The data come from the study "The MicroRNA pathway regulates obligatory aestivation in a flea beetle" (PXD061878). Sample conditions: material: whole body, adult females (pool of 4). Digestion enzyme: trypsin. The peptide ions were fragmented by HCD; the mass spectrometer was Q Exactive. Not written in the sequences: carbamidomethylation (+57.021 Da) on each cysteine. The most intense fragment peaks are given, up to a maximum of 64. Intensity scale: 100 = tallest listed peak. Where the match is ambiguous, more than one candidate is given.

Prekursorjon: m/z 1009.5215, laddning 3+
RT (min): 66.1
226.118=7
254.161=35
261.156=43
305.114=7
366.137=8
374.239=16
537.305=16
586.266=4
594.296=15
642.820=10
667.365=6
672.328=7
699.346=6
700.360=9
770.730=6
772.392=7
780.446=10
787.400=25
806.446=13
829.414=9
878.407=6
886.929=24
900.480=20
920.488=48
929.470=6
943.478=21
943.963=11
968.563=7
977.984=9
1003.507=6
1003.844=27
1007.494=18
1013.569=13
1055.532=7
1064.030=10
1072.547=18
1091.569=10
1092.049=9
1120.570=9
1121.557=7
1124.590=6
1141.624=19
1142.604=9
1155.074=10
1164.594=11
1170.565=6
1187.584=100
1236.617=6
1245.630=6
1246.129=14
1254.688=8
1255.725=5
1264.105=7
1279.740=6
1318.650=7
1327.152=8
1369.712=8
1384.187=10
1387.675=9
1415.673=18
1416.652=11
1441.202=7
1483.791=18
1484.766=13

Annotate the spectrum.
261.156 → y2 +NK
374.239 → y3 +I
537.305 → y4 +Y
700.360 → y5 +Y
787.400 → y6 +S
900.480 → y7 +L
1013.569 → y8 +L
1141.624 → y9 +Q
1254.688 → y10 +I
1369.712 → y11 +D
1483.791 → y12 +N
806.446 → y13++ +K
920.488 → y15++ +PM
977.984 → y16++ +D
1318.650 → y21++
254.161 → b2 +RP
667.365 → b5 +HLY
780.446 → b6 +L
1072.547 → b8 +YE
1187.584 → b9 +D
594.296 → b9++
642.820 → b10++ +P
1415.673 → b11 +M
772.392 → b12++ +K
829.414 → b13++ +N
886.929 → b14++ +D
943.478 → b15++ +I
1007.494 → b16++ +Q
1064.030 → b17++ +L
1120.570 → b18++ +L
1245.630 → b20++ +SY
1327.152 → b21++ +Y
1124.590 → y9-NH3
1055.532 → b8-NH3
1170.565 → b9-NH3
699.346 → b11-H2O++
878.407 → b14-NH3++
1155.074 → b19-H2O++
1236.617 → b20-H2O++
1387.675 → a11
1003.507 → p-H2O+++
1003.844 → p-NH3+++
586.266 → int PMKND
1246.129 → b20++ isotope

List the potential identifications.
RPHLYLYEDPMKNDIQLLSYYINK [confident]

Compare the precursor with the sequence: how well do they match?
Using the theoretical m/z of 1009.5197, one obtains an error of +1.8 ppm.